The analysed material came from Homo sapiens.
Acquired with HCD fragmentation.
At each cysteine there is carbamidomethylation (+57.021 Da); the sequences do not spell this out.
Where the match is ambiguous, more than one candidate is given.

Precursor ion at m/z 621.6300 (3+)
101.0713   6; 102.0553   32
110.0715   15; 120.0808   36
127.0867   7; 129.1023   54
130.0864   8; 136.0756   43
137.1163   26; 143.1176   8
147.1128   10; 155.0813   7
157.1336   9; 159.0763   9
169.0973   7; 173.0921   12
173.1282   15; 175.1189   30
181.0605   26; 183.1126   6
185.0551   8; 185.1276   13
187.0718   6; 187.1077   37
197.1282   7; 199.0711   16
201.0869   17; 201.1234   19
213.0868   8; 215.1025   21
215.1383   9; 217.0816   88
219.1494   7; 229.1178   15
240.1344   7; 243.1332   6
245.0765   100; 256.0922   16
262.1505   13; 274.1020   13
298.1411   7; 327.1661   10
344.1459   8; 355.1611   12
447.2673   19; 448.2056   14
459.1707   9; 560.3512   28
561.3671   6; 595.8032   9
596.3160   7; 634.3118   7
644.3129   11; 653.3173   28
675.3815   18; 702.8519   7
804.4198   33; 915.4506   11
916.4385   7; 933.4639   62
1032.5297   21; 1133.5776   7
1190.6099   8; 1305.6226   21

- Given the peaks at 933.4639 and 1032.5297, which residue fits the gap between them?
  Delta = 99.0658; match: valine (V) (residue mass 99.0684).

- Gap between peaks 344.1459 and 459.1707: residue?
  Peak-to-peak difference 115.0248; matches aspartate (D), residue mass 115.0269.

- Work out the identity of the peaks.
  175.1189 (y1 +R); 262.1505 (y2 +S); 447.2673 (y4 +GK); 560.3512 (y5 +L); 675.3815 (y6 +D); 804.4198 (y7 +E); 933.4639 (y8 +E); 1032.5297 (y9 +V); 1133.5776 (y10 +T); 1190.6099 (y11 +G); 595.8032 (y11++); 1305.6226 (y12 +D); 653.3173 (y12++); 702.8519 (y13++ +V); 245.0765 (b2 +DE); 344.1459 (b3 +V); 459.1707 (b4 +D); 915.4506 (y8-H2O); 916.4385 (y8-NH3); 644.3129 (y12-H2O++); 217.0816 (a2); 159.0763 (int(GT)); 173.1282 (int(TV-CO)); 183.1126 (int(TV-H2O)); 187.1077 (int(VD-CO)); 201.1234 (int(TV)); 215.1025 (int(VD)); 229.1178 (int(EV)); 256.0922 (int(DGT-H2O)); 274.1020 (int(DGT)); 102.0553 (imm(E))

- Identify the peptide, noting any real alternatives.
  - DEVDVDGTVEEDLGKSR - 0.99

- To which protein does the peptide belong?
  Endoplasmin (HSP90B1, P14625), residues 23 to 39.